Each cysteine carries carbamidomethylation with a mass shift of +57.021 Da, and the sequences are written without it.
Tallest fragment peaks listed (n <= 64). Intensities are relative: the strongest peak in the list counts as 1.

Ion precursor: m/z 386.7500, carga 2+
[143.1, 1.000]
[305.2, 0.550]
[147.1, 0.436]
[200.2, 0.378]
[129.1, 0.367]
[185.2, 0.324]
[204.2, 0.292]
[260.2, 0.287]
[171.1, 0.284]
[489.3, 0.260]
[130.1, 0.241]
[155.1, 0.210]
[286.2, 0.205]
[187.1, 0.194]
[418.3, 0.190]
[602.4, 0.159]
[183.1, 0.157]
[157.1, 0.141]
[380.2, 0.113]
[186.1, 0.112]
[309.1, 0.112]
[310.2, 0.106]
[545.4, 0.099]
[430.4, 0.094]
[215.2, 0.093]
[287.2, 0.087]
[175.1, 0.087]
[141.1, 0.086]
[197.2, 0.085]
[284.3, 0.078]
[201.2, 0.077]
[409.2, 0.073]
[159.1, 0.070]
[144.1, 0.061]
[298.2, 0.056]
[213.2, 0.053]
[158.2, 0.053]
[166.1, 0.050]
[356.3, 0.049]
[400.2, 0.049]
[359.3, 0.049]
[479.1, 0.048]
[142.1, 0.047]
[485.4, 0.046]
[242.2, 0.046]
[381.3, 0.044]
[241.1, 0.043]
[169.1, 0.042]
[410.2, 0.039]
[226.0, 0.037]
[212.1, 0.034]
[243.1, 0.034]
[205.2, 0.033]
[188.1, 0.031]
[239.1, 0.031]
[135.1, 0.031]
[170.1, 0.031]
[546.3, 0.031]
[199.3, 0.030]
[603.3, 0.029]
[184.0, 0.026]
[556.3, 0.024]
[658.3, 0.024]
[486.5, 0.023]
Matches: {"AVLALTGK": 0.99}
Monoisotopic mass: 771.4854 Da; Error: +0.0 ppm; Explained intensity: 47%; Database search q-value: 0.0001; Protein match: Glycine cleavage T protein (Aminomethyl transferase) (MSMEI_5642, I7G8V2); Neutral mass: 771.485 Da; Residues the ladder does not order: A1-V2
Matched peaks:
129.1 y1-H2O
143.1 a2
147.1 y1
171.1 b2
187.1 y2-NH3
204.2 y2
284.3 b3
305.2 y3
400.2 y4-H2O
418.3 y4
489.3 y5
602.4 y6
603.3 y6 M+1

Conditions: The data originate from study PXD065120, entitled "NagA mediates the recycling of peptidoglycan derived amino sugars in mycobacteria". The material is from Mycolicibacterium smegmatis. Experimental condition: material: whole cells; medium: Middlebrook 7H9; time: mid-exponential phase (OD600 0.8); genotype: wild type. The protein sample was treated with trypsin for digestion. The instrument in this experiment was Orbitrap Fusion. Expect fragment mass errors of up to 0.5 m/z.